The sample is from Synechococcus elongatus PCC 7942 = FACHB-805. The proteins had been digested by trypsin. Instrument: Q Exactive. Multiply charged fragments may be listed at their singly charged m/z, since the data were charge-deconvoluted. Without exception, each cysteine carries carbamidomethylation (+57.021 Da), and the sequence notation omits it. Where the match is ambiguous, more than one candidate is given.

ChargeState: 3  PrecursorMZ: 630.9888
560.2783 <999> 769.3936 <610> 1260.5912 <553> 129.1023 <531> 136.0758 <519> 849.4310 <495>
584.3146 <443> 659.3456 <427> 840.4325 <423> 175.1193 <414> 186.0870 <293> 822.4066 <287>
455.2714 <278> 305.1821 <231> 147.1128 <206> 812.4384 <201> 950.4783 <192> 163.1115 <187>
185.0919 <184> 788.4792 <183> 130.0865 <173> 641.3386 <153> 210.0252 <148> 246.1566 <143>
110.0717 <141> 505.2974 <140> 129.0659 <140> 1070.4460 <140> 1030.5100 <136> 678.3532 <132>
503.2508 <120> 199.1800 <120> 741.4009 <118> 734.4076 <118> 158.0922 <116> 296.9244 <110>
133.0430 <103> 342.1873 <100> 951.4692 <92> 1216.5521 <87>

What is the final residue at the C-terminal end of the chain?
The residue is lysine (K).

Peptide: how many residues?
19 residues.

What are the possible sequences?
RGQIEGQATTN(+0.98)GTATVSAK
Certainty: 0.99

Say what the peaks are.
129.1023 is y1-H2O, 130.0865 is y1-NH3, 147.1128 is y1, 305.1821 is y3, 342.1873 is b3, 455.2714 is b4, 505.2974 is y5, 584.3146 is b5, 641.3386 is b6, 734.4076 is y8, 741.4009 is a7, 769.3936 is b7, 812.4384 is a8, 840.4325 is b8, 849.4310 is y9, 950.4783 is y10

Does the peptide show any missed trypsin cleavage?
1, namely after R1.